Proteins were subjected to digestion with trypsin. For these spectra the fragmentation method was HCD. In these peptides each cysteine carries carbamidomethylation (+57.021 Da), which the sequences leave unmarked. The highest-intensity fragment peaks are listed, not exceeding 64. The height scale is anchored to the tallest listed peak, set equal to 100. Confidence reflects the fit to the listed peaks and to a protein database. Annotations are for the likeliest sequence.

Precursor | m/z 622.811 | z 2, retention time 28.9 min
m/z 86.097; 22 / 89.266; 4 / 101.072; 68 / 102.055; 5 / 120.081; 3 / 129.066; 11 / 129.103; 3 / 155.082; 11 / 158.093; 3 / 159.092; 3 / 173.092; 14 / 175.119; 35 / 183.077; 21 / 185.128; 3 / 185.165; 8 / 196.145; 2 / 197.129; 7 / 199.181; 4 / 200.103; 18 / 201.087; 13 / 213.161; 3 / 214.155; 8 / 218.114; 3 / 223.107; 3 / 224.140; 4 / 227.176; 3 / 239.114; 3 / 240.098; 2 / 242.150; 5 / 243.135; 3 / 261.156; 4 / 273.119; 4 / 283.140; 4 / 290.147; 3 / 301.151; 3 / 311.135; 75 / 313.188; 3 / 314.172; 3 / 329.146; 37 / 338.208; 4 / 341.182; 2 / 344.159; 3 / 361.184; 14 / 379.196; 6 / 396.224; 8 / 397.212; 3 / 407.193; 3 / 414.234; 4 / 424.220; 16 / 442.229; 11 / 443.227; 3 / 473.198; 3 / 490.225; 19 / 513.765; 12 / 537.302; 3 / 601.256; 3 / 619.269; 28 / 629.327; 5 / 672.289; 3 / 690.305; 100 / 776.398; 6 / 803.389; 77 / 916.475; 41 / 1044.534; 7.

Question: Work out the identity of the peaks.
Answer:
690.31 y6+
803.39 y7+
311.14 b3-H2O+
101.07 immonium Q
916.48 y8+
329.15 b3+
175.12 y1+
619.27 y5+
86.10 immonium L/I
183.08 b2-H2O+
490.23 y4+
200.10 internal-AQ
424.22 b4-H2O+
361.18 y3+
173.09 a2+
201.09 b2+
513.77 y9-H2O++
442.23 b4+
214.16 internal-QL-CO
1044.53 y9+
102.06 a1+
242.15 internal-QL
273.12 y2-NH3+
199.18 internal-LL-CO
414.23 a4+
185.13 internal-LA
158.09 y1-NH3+
601.26 y5-H2O+
290.15 y2+
301.15 a3+
227.18 internal-LL
344.16 y3-NH3+
314.17 internal-LAE
537.30 b5-H2O+
313.19 internal-AQL
473.20 y4-NH3+

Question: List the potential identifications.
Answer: EAQLLAEEADR (0.99)

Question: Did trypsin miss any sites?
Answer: There are none.